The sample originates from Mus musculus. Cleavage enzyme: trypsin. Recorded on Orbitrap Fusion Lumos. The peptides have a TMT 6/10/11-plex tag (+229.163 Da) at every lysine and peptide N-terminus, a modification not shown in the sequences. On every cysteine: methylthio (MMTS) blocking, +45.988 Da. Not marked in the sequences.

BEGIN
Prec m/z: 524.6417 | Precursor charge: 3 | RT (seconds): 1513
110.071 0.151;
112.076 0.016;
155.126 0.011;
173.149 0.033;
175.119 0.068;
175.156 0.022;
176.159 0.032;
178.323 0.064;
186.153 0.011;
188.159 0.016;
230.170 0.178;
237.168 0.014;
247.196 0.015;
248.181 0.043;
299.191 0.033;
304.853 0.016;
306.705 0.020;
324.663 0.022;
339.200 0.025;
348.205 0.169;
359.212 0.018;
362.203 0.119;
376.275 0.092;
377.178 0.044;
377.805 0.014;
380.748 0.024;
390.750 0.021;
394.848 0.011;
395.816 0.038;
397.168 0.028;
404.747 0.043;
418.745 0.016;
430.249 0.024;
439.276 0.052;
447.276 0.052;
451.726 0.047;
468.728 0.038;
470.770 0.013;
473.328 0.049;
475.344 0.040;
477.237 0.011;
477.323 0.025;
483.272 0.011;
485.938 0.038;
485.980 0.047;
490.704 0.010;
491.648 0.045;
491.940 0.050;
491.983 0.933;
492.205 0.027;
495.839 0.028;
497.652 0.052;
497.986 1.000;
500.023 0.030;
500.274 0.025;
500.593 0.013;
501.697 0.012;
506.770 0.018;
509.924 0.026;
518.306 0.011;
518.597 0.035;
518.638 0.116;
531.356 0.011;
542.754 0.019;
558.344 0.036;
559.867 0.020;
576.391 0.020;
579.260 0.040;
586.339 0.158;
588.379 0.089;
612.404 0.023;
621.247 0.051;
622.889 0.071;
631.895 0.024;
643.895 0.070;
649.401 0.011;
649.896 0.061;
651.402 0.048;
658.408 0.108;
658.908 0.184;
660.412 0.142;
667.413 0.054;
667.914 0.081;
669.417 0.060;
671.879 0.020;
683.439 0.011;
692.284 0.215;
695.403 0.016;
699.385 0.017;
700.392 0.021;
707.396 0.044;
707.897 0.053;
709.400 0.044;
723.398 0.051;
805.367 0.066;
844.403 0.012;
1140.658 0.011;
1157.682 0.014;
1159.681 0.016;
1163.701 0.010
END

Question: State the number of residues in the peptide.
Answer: 9 residues long.

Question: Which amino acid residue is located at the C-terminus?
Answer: Lysine [K].

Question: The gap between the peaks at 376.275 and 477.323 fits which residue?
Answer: The observed gap, 101.048, agrees with the residue mass of threonine (T), 101.048.

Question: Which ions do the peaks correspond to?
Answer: intact tag (230.170), y_1 (376.275), b_1 (397.168), y_2 (477.323), precursor-H3PO4+++ (491.983), y_5++ (495.839), precursor-H2O+++ (518.638), y_6++ (531.356), y_7++ (559.867), y_3 (576.391), y_8++ (588.379)

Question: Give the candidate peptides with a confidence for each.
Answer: S(+79.97)GGAGKVTK, 99%

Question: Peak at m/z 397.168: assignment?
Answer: m/z 397.168 is assigned as b_1, that is, the first residue (S), charge 1+.